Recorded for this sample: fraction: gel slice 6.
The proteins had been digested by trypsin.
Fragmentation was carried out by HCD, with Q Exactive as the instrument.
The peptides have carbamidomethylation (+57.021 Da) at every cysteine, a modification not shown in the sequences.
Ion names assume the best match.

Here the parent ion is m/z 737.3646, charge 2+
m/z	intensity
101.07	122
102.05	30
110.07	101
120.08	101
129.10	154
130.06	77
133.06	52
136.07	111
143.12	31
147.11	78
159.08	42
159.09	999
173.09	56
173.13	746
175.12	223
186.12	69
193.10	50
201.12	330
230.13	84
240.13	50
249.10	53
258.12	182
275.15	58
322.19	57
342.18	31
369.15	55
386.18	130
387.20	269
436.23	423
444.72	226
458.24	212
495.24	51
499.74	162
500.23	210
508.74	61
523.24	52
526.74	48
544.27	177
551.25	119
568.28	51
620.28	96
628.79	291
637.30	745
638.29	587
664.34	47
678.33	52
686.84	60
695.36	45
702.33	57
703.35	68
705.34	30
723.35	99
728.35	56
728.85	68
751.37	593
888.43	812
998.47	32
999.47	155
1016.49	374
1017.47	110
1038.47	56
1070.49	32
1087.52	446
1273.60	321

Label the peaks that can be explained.
y1 175.12
y2 322.19
y3 436.23
y4 551.25
y5 638.29
y6 751.37
y7 888.43
y7++ 444.72
y8 1016.49
y9 1087.52
y9++ 544.27
y10 1273.60
y10++ 637.30
y11++ 686.84
b2 201.12
b3 387.20
b4 458.24
b6 723.35
y5-H2O 620.28
y8-H2O 998.47
y8-NH3 999.47
y8-H2O++ 499.74
y8-NH3++ 500.23
y9-NH3 1070.49
y10-NH3++ 628.79
y11-NH3++ 678.33
b5-H2O 568.28
b6-H2O 705.34
a2 173.13
a6 695.36
precursor-NH3++ 728.85
int. WA-CO 230.13
int. WA 258.12
int. WAQ 386.18
int. WAQH 523.24
immonium Q 101.07
immonium H 110.07
immonium F 120.08
immonium W 159.09

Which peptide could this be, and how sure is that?
TVWAQHLSDNFR, 99%

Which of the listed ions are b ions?
b2, b3, b4 and b6.

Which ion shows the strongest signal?
The peak at m/z 159.09 belongs to immonium W, i.e. the immonium ion of tryptophan.

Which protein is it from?
Large ribosomal subunit protein uL3 (rpl3, P34113, Dictyostelium discoideum), residues 104 to 115.